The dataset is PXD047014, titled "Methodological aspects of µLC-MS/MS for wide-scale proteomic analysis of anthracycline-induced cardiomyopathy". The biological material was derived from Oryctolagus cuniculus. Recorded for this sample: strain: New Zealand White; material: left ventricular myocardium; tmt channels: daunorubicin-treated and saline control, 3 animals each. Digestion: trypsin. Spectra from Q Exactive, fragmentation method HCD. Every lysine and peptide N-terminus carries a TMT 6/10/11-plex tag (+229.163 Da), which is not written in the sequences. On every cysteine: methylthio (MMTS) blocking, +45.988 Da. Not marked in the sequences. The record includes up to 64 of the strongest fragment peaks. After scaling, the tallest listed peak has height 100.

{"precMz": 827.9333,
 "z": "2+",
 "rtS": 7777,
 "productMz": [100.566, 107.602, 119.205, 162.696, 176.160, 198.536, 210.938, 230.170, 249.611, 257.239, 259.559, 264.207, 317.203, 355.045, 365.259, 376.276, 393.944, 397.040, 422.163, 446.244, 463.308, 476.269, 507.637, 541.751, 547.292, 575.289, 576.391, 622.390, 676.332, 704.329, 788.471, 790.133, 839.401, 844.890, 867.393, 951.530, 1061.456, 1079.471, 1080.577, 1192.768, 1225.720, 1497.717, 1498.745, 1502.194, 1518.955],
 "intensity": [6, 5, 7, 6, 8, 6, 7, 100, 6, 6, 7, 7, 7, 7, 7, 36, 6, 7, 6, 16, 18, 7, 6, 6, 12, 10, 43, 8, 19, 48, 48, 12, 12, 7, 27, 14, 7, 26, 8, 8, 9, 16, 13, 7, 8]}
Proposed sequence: SEEEYPDLSK
Estimated confidence: 0.99
PTMs: only the fixed ones; Intensity explained: 69%; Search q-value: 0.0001; Source protein: Creatine kinase M-type (CKM, P00563); Observed mass: 1653.852 Da; Order taken from the database: P6-D7
Ions assigned:
  230.17 intact tag
  317.20 b1
  376.28 y1
  446.24 b2
  463.31 y2
  476.27 y6^2
  547.29 a3
  575.29 b3
  576.39 y3
  676.33 a4
  704.33 b4
  788.47 y5
  839.40 a5
  867.39 b5
  951.53 y6
  1061.46 b7-H2O
  1079.47 b7
  1080.58 y7